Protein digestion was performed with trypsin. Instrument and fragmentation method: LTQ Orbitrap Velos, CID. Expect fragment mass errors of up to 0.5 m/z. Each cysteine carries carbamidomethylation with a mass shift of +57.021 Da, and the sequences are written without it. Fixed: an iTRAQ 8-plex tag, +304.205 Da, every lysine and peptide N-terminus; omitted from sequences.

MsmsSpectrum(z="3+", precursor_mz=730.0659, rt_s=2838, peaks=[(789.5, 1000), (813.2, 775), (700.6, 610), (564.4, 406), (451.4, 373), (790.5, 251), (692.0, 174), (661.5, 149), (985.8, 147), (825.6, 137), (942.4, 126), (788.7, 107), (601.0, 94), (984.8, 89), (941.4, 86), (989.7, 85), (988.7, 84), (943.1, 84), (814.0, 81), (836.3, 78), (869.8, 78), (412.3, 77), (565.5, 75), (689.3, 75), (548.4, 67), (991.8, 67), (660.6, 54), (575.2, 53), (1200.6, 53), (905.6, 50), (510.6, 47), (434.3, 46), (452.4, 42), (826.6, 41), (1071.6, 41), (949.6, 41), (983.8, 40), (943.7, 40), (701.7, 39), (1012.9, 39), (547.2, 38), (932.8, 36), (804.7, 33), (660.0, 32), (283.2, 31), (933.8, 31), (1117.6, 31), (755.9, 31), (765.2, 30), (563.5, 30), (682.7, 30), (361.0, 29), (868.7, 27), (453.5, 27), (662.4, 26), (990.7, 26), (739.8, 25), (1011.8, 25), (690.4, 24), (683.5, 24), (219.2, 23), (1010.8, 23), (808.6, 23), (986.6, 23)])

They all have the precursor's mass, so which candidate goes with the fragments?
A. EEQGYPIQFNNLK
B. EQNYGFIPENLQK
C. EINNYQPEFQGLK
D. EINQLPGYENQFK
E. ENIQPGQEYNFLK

Option E: ENIQPGQEYNFLK. Match counts for b and y ions: 5 for A, 4 for B, 5 for C, 6 for D and 13 for E.

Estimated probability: 99%
Matched peaks: 451.4 = y1, 452.4 = y1 iso1, 548.4 = b2, 564.4 = y2, 565.5 = y2 iso1, 601.0 = b8^2, 661.5 = b3, 662.4 = b3 iso1, 700.6 = y9^2, 789.5 = b4, 790.5 = b4 iso1, 808.6 = y4-NH3, 813.2 = b11^2, 825.6 = y4, 826.6 = y4 iso1, 943.7 = b6, 988.7 = y5, 1071.6 = b7, 1117.6 = y6